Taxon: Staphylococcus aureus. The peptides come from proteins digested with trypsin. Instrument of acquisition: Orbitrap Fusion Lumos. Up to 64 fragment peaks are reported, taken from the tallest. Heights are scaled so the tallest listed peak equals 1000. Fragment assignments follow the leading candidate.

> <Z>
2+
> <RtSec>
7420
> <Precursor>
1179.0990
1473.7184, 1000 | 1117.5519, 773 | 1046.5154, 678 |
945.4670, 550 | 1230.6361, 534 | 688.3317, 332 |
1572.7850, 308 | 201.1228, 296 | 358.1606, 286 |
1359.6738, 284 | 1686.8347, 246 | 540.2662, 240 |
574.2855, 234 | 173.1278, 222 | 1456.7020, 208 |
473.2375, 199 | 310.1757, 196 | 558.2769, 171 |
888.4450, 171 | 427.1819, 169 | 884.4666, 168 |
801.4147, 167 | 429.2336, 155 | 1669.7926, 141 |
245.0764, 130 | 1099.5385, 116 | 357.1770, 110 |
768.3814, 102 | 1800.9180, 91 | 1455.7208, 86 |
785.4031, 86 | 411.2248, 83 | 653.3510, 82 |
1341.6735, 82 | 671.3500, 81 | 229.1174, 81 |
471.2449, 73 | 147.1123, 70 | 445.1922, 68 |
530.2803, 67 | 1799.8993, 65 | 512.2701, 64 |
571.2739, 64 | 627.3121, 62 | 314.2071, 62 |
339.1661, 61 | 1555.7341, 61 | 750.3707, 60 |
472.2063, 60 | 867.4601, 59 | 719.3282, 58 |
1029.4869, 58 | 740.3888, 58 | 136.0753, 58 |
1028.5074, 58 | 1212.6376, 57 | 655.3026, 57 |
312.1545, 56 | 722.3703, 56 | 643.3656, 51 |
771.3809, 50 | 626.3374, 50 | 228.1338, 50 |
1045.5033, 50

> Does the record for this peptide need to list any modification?
Negative.

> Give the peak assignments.
y1: 147.11
y2: 310.18
y3: 473.24
y4: 574.29
y5: 688.33
y6: 801.41
y7: 888.45
y8: 945.47
y9: 1046.52
y10: 1117.55
y11: 1230.64
y12: 1359.67
y13: 1473.72
y14: 1572.79
y15: 1686.83
y16: 1799.90
b2: 201.12
b3: 314.21
b4: 429.23
b5: 558.28
b7: 785.40
b8: 884.47
y9-H2O: 1028.51
y9-NH3: 1029.49
y10-H2O: 1099.54
y12-H2O: 1341.67
y13-H2O: 1455.72
y13-NH3: 1456.70
y15-NH3: 1669.79
b4-H2O: 411.22
b5-H2O: 540.27
b6-H2O: 653.35
b7-NH3: 768.38
a2: 173.13
a5: 530.28
LN internal: 228.13
LD internal: 229.12
DE internal: 245.08
ELN-H2O internal: 339.17
ELN internal: 357.18
LDE internal: 358.16
LLDE internal: 471.24
DELN internal: 472.21
immonium Y: 136.08
y16 13C: 1800.92

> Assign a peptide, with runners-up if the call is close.
- SLLDELNVNELATGSLNTYYK [0.99]

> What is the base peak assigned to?
The annotation at m/z 1473.7184 is y13, which stands for the last 13 residues (NELATGSLNTYYK), charge 1+.

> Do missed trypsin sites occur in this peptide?
No.

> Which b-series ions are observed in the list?
b2, b3, b4, b5, b7 and b8.